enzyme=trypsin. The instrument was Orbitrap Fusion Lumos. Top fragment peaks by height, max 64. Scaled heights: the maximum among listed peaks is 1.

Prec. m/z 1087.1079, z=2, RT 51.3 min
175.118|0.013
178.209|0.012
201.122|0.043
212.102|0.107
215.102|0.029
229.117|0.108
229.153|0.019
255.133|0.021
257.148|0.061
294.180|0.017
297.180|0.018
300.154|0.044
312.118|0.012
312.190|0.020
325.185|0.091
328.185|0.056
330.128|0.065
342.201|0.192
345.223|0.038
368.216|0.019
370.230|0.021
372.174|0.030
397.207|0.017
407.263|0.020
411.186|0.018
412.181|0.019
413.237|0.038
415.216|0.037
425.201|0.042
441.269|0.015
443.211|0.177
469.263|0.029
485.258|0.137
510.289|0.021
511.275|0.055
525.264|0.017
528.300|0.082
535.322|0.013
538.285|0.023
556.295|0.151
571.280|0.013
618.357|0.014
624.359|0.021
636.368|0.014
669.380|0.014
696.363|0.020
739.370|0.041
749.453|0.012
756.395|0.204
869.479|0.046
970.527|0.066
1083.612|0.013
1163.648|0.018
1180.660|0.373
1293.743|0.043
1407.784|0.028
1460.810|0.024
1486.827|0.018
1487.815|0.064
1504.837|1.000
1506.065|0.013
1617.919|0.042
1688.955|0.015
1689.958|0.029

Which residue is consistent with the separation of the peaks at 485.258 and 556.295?
The gap comes to 71.037. The residue that fits is alanine (A), residue mass 71.037.

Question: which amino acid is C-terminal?
R (arginine).

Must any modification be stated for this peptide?
Yep: methylation on E4.

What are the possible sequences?
DLIE(me)AIPNLPITLPANELGR
ID confidence: very likely

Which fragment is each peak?
| m/z | ion |
|---|---|
| 175.118 | y1 |
| 345.223 | y3 |
| 756.395 | y7 |
| 869.479 | y8 |
| 970.527 | y9 |
| 1083.612 | y10 |
| 1180.660 | y11 |
| 1293.743 | y12 |
| 1407.784 | y13 |
| 1504.837 | y14 |
| 1617.919 | y15 |
| 1688.955 | y16 |
| 229.117 | b2 |
| 342.201 | b3 |
| 485.258 | b4 |
| 556.295 | b5 |
| 669.380 | b6 |
| 571.280 | y5-NH3 |
| 739.370 | y7-NH3 |
| 1486.827 | y14-H2O |
| 1487.815 | y14-NH3 |
| 538.285 | b5-H2O |
| 201.122 | a2 |
| 528.300 | a5 |
| 212.102 | internal PN |
| 215.102 | internal E(me)A |
| 229.153 | internal IE(me)-CO |
| 257.148 | internal IE(me) |
| 294.180 | internal PIT-H2O |
| 300.154 | internal ELG |
| 312.190 | internal PIT |
| 325.185 | internal IPN |
| 328.185 | internal IE(me)A |
| 370.230 | internal LIE(me) |
| 412.181 | internal PANE |
| 441.269 | internal LIE(me)A |
| 525.264 | internal PANEL |
| 535.322 | internal PNLPI |
| 636.368 | internal PNLPIT |
| 1689.958 | y16 M+1 |

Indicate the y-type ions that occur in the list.
y1, y3, y7, y8, y9, y10, y11, y12, y13, y14, y15 and y16.

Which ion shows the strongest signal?
You are looking at y14 at m/z 1504.837, which corresponds to the last 14 residues (PNLPITLPANELGR), charge 1+.

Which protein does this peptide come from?
RagB/SusD domain protein (Fjoh_1561, A5FJL9), residues 194 to 213.

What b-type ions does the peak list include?
b2, b3, b4, b5 and b6.